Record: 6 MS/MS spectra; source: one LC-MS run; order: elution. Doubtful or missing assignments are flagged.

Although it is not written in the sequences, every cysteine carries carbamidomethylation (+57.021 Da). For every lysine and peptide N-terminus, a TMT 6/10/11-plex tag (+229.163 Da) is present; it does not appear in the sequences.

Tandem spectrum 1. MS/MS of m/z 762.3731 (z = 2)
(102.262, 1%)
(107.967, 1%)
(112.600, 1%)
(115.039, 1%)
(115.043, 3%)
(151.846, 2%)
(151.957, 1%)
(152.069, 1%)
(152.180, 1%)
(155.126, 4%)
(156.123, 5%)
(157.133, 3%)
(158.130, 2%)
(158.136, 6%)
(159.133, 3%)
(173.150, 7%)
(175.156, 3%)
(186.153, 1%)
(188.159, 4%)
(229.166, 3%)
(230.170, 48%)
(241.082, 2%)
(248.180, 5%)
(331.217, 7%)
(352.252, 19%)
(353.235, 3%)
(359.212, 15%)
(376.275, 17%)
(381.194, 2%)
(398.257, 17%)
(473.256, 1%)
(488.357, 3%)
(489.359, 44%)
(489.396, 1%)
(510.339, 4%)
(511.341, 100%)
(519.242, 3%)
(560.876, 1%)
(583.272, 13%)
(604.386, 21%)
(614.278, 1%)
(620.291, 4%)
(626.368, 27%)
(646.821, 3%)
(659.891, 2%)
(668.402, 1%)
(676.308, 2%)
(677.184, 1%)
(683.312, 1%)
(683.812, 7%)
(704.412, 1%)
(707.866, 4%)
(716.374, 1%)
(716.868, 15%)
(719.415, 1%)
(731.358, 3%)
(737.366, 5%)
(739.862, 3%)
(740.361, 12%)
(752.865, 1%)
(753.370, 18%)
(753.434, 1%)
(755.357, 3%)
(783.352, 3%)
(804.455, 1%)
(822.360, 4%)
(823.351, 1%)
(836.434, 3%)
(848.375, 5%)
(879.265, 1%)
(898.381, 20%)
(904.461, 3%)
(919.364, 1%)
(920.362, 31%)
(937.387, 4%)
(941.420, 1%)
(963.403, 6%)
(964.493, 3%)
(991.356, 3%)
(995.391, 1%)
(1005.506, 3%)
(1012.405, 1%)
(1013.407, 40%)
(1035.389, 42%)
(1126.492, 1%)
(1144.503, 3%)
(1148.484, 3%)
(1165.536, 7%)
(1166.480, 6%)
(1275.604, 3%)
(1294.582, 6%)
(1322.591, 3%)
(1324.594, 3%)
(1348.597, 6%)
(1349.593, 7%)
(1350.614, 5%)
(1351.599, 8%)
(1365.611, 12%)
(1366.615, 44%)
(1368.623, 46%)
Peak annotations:
376.28,y1 +K
489.36,y2 +I
604.39,y3 +D
904.46,y5 +YD(na)
1005.51,y6 +T
1165.54,y7 +C
583.27,y7++
359.21,b1 +E
519.24,b2 +C
620.29,b3 +T
783.35,b4 +Y
920.36,b5 +D(na)
1035.39,b6 +D
331.22,a1
755.36,a4
753.37,precursor-H2O++
230.17,whole tag
First choice: ECTYDDIK with a sodium ion in place of a proton (+21.982 Da); the site is not settled - highly likely

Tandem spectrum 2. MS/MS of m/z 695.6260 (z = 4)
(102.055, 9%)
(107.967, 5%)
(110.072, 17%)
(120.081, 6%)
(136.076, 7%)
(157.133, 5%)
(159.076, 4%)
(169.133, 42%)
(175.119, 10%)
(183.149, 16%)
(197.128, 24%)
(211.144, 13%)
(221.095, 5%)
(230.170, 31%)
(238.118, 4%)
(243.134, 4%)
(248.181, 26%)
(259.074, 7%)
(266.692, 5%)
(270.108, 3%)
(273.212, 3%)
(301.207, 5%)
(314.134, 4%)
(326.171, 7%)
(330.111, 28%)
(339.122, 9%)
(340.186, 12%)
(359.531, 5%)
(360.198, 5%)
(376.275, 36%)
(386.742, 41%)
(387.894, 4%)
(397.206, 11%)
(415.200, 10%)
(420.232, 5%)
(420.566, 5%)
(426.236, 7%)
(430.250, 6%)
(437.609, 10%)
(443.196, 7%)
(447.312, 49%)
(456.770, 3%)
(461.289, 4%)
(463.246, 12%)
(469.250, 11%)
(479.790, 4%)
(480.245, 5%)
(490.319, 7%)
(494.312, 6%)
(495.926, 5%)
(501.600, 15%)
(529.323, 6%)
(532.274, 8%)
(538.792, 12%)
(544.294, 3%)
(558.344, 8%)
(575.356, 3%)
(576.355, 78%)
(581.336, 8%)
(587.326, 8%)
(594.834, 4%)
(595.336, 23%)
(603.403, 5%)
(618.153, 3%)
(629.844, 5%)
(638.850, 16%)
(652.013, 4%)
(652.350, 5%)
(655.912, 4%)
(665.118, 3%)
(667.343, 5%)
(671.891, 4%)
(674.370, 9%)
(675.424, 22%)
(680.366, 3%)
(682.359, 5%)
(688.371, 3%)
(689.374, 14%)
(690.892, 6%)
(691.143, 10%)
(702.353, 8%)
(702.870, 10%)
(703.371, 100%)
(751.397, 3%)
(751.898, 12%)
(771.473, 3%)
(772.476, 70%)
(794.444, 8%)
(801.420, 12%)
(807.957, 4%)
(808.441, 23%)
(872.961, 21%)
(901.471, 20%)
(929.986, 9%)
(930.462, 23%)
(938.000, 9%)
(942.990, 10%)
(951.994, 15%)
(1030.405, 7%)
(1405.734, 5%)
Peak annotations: -
First choice: no confident match

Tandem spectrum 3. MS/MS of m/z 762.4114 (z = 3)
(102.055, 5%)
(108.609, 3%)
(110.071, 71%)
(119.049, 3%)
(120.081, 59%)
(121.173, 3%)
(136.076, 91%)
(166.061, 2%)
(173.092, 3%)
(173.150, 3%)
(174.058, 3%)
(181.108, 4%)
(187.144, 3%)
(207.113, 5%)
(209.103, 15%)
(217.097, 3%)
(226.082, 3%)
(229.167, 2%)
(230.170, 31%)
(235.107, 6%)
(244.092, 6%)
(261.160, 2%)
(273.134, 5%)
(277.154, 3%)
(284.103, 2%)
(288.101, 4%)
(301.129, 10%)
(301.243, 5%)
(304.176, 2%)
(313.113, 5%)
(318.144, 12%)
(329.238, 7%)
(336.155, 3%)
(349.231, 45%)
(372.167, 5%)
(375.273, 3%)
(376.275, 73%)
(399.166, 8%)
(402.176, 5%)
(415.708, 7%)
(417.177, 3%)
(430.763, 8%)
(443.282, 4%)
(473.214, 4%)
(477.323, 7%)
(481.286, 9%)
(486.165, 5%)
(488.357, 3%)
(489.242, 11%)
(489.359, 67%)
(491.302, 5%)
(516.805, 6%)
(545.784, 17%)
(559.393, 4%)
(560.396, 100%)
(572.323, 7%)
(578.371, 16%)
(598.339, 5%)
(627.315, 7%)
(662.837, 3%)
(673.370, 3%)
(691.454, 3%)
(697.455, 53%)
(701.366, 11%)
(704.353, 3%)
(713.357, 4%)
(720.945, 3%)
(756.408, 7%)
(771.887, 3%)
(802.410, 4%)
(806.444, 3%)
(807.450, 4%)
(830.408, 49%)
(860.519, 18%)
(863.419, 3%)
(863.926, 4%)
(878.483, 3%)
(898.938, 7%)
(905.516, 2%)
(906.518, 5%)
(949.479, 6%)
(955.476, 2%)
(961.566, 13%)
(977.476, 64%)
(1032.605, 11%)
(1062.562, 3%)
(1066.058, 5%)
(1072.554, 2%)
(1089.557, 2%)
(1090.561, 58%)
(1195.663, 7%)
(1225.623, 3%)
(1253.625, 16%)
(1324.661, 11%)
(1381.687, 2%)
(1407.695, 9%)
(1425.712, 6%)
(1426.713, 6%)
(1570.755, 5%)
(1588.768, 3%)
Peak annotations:
376.28,y1 +K
489.36,y2 +I
560.40,y3 +A
697.46,y4 +H
349.23,y4++
860.52,y5 +Y
430.76,y5++
961.57,y6 +T
481.29,y6++
1032.61,y7 +A
516.81,y7++
1195.66,y8 +Y
598.34,y8++
329.24,b1 +V
443.28,b2 +N
572.32,b3 +E
701.37,b4 +E
830.41,b5 +E
977.48,b6 +F
1090.56,b7 +L
1253.63,b8 +Y
1324.66,b9 +A
1425.71,b10 +T
1588.77,b11 +Y
863.42,b12++ +H
898.94,b13++ +A
955.48,b14++ +I
1072.55,b7-H2O
1407.70,b10-H2O
1570.76,b11-H2O
301.24,a1
673.37,a4
802.41,a5
949.48,a6
1062.56,a7
1225.62,a8
756.41,precursor-H2O+++
173.09,internal AT
181.11,internal HA-CO
207.11,internal YA-CO
209.10,internal HA
226.08,internal NE-H2O
235.11,internal YA
244.09,internal NE
261.16,internal FL
273.13,internal YH-CO
277.15,internal LY
301.13,internal YH
318.14,internal YAT-H2O
336.16,internal YAT
372.17,internal YHA
402.18,internal TYH
473.21,internal ATYH
102.06,imm. E
110.07,imm. H
120.08,imm. F
136.08,imm. Y
230.17,whole tag
863.93,b12++ iso1
1426.71,b10 iso1
First choice: VNEEEFLYATYHAIK - more likely than not

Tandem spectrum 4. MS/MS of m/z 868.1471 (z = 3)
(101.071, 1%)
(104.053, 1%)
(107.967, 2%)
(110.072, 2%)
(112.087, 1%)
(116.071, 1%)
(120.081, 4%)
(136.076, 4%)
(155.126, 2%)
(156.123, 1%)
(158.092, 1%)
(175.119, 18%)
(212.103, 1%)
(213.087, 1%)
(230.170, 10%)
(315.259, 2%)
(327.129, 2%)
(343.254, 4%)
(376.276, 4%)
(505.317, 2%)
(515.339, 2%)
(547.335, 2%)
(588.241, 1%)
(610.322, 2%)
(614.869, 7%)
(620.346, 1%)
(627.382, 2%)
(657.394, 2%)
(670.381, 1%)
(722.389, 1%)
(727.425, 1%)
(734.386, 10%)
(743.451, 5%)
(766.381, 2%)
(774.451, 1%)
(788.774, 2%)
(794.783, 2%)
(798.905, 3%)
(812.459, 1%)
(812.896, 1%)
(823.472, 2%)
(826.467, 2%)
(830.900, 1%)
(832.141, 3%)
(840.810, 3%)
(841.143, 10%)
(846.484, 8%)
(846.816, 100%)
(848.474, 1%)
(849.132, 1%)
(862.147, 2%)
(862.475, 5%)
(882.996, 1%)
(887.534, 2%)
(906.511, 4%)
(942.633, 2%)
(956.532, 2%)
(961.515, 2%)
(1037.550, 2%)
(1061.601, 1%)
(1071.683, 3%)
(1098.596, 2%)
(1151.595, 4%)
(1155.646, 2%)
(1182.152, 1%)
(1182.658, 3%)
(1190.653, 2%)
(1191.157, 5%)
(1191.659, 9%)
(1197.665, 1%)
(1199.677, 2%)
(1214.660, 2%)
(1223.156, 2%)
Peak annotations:
175.12,y1 +R
627.38,y5
774.45,y6 +F
887.53,y7 +L
1199.68,y10 +PNT
830.90,y13++ +E(na)YM(ox)
343.25,b1 +I
942.63,b4 +LKE
547.34,b5++ +E(na)
1214.66,b16++
158.09,y1-NH3
1182.66,y10-NH3
798.91,y13-CH4SO++
315.26,a1
846.82,precursor-CH4SO+++
862.15,precursor-H2O+++
862.48,precursor-NH3+++
104.05,imm. M
112.09,imm. R-NH3
120.08,imm. F
136.08,imm. Y
230.17,whole tag
First choice: ILKEEYM(ox)PNTLFPLLER, carrying a sodium ion in place of a proton (+21.982 Da) at an undetermined site - highly likely

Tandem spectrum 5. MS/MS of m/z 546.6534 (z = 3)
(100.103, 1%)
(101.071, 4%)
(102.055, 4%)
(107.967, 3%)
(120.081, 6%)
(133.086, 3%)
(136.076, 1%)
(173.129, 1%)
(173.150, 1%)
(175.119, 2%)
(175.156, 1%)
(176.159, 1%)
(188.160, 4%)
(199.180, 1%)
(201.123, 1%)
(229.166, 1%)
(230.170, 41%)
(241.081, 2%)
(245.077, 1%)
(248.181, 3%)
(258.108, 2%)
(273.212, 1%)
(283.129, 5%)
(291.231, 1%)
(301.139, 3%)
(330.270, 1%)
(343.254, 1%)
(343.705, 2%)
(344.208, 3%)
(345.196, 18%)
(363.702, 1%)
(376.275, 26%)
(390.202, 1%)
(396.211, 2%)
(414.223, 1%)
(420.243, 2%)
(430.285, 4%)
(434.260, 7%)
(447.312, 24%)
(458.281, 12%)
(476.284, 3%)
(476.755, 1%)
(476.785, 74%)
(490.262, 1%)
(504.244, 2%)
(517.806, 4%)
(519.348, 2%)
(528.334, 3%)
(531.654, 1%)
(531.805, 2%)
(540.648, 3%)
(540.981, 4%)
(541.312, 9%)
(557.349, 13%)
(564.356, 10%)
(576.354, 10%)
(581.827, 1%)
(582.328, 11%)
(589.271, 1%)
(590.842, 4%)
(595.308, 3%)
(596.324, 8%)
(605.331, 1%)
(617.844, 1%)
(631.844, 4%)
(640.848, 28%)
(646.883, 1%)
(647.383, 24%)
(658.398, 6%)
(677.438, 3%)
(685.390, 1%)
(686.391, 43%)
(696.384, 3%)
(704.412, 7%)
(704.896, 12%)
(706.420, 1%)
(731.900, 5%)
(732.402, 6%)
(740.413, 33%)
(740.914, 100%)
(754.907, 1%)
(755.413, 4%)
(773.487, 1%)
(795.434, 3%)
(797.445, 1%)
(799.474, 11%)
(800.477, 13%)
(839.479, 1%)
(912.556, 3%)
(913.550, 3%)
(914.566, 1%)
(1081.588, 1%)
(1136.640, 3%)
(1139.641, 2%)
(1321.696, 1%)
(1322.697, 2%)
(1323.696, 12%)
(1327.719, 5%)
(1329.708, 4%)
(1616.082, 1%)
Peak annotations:
376.28,y1 +K
447.31,y2 +A
363.70,y4++ +QE(na)
839.48,y5 +L
420.24,y5++
476.79,y6++ +L
590.84,y8++ +VE
647.38,y9++ +L
345.20,b1 +D
458.28,b2 +L
557.35,b3 +V
686.39,b4 +E
799.47,b5 +L
912.56,b6 +L
582.33,y8-NH3++
430.29,a2
658.40,a4
540.65,precursor-H2O+++
540.98,precursor-NH3+++
101.07,imm. Q
102.06,imm. E
230.17,whole tag
First choice: DLVELLQEAK plus a sodium ion in place of a proton (+21.982 Da), site not determined - highly likely

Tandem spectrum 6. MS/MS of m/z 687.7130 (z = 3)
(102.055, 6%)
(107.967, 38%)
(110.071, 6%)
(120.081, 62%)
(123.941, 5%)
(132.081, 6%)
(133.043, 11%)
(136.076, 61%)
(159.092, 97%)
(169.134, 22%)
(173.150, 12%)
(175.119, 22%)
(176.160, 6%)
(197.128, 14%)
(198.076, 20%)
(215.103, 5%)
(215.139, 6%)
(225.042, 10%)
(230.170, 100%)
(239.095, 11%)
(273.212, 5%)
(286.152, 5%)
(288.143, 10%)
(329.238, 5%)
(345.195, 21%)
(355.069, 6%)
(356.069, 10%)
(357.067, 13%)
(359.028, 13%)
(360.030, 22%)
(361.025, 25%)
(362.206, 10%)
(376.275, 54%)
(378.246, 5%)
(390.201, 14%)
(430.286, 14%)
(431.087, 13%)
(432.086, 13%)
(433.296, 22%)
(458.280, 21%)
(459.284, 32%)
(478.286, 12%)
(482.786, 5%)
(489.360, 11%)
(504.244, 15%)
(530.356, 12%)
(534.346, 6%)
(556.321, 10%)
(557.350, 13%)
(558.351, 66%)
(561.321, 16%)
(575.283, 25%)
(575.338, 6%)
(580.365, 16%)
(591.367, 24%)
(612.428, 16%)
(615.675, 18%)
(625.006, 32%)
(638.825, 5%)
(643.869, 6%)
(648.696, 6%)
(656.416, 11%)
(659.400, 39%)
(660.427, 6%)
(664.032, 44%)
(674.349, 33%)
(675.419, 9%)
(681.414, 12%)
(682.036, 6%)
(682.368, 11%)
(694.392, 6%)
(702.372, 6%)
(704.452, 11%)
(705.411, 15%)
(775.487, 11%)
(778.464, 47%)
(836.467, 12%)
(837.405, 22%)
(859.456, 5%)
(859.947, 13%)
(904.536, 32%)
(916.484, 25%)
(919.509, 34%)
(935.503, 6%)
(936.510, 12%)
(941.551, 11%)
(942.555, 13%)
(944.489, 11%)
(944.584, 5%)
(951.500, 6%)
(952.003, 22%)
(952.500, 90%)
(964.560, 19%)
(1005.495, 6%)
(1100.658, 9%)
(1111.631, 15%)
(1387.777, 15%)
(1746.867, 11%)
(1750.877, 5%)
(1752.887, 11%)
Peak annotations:
964.56,y7
482.79,y7++
1111.63,y8 +F
556.32,y8++
1387.78,y10 +YL
694.39,y10++
836.47,y13++ +NAV
390.20,b1 +C
504.24,b2 +N
575.28,b3 +A
674.35,b4 +V
837.41,b5 +Y
362.21,a1
682.04,precursor-NH3+++
120.08,imm. F
133.04,imm. C(cam)
136.08,imm. Y
230.17,whole tag
682.37,precursor-NH3+++ iso1
First choice: CNAVYLFGPLKEVA and a sodium ion in place of a proton (+21.982 Da), position not fixed by the fragments - less likely

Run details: The sample analysed here came from Eriocheir sinensis. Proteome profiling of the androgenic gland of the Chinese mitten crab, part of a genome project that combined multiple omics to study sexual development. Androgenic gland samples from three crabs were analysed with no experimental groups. The digesting enzyme was trypsin. These are HCD spectra acquired on Q Exactive HF.